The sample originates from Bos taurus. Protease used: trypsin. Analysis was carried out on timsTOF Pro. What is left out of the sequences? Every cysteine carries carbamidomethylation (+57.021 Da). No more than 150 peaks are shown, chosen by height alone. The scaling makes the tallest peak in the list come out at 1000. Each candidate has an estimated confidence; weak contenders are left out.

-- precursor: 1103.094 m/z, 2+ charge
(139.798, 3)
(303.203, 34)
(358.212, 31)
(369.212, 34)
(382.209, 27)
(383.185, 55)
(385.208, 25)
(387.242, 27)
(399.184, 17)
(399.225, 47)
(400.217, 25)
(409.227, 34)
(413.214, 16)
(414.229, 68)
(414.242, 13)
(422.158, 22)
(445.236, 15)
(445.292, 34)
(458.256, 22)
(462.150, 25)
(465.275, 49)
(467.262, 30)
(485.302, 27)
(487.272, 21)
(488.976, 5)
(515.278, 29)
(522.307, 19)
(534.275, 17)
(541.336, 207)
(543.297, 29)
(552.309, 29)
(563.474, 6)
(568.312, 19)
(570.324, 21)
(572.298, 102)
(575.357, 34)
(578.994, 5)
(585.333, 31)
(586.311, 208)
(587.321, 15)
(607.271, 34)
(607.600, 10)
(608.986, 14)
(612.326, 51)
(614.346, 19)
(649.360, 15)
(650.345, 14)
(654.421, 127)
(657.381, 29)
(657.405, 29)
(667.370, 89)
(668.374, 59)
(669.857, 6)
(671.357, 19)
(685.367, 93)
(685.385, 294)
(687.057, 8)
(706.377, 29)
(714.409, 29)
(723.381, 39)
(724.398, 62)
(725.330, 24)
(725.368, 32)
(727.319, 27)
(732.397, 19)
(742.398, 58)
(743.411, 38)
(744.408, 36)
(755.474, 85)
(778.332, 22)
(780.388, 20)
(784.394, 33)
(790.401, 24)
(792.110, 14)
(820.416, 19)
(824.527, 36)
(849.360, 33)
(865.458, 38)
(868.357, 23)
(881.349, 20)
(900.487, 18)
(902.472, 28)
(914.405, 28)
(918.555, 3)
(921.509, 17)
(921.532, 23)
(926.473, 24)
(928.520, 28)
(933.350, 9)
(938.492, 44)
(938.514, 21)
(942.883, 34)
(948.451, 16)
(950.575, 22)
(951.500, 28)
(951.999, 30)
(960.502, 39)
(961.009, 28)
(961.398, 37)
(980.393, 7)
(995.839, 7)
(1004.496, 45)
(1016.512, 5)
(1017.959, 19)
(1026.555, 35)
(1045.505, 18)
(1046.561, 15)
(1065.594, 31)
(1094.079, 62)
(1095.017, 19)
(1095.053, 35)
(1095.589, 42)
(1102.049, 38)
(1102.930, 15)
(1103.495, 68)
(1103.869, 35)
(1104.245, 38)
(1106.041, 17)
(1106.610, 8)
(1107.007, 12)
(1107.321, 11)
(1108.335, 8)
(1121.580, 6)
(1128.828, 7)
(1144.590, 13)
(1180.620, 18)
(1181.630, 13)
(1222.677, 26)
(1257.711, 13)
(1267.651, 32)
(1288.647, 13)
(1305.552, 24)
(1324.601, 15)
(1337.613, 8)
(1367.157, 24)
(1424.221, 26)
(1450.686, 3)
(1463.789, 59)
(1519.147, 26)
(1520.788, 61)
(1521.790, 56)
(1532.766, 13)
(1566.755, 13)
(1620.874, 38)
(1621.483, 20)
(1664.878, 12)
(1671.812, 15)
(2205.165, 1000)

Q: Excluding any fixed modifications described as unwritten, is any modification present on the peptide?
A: Modifications to report: none.

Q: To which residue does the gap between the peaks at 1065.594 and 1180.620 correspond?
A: Taking the difference yields 115.026, in agreement with aspartate (D), residue mass 115.027.

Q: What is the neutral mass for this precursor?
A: Neutral mass: 2204.173 Da; formula: (m/z − 1.00728) × 2.

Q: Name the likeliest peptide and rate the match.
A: LTAQTAVGPVSDFYTLPVGIR
Estimated confidence: 99%
Other possibilities: none close

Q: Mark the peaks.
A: 399.184 internal-PVSD; 400.217 internal-QTAV; 414.229 b_4; 515.278 b_5; 541.336 y_5; 586.311 b_6; 654.421 y_6; 657.381 a_7; 667.370 b_7-H2O; 668.374 b_7-H2O 13C; 685.385 b_7; 714.409 a_8; 723.381 y_13-H2O++; 725.368 b_8-NH3; 742.398 b_8; 755.474 y_7; 938.514 b_10; 951.500 y_18-H2O++; 951.999 y_18-H2O++ 13C; 960.502 y_18++; 961.009 y_18++ 13C; 1065.594 y_9; 1094.079 precursor-H2O++; 1180.620 y_10; 1181.630 y_10 13C; 1267.651 y_11; 1520.788 y_14; 1521.790 y_14 13C; 2205.165 precursor

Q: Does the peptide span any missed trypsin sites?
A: None were missed.

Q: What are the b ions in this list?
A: b4, b5, b6, b7, b8 and b10.

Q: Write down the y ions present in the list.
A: y5, y6, y7, y9, y10, y11, y14 and y18.

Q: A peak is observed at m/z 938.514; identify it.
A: m/z: 938.514 | Ion: b_10 | Description: the first 10 residues (LTAQTAVGPV), charge 1+